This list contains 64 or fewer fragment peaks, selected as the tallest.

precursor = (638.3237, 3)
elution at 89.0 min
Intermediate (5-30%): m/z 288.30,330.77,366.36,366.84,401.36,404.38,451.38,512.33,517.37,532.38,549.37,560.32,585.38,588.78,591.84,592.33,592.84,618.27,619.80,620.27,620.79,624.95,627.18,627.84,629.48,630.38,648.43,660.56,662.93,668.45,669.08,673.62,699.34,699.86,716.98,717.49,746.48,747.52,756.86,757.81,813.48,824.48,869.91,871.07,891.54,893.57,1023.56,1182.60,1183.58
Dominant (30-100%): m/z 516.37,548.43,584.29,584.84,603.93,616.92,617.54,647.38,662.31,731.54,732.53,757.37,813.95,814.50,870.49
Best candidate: [TMTpro]-VQQAC[Carbamidomethyl]EM[Oxidation]VMDILR
Probability: 0.99
Runners-up: n/a
Modifications: a TMTpro tag on the N-terminus, carbamidomethylation on C5 and oxidation on M7; Formula: C73[13C]7H138N20[15N]2O25S3; Monoisotopic mass: 1911.9541 Da; Mass error: -2.5 ppm; Explained intensity: 30%; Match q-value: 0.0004; Taxon: Homo sapiens; Neutral mass: 1911.949 Da
Ion assignments:
- y2, 288.30
- y3, 401.36
- y4, 516.37
- y5, 647.38
- y6, 746.48
- y7, 893.57
- y9, 1182.60
- y9++, 591.84
- b1, 404.38
- b2, 532.38
- b3, 660.56
- b4, 731.54
- b5, 891.54
- b7++, 584.29
- b9++, 699.34
- b10++, 756.86
- b11++, 813.48
- b12++, 869.91
- y5-H2O, 629.48
- y5-NH3, 630.38
- b8-H2O++, 624.95
- y5 M+1, 648.43

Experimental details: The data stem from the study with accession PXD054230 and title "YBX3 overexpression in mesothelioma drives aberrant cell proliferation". Source species: Homo sapiens. Recorded for this sample: material: cultured cells; extract: OOPS interface (RNA-bound proteins); mixed conditions: mesothelioma patient-derived cell lines 7T, 8T, 13T and healthy primary control cells. The peptides come from proteins digested with trypsin. Which instrument and fragmentation? Orbitrap Fusion Lumos and CID. Fragment m/z values are accurate only to about 0.5.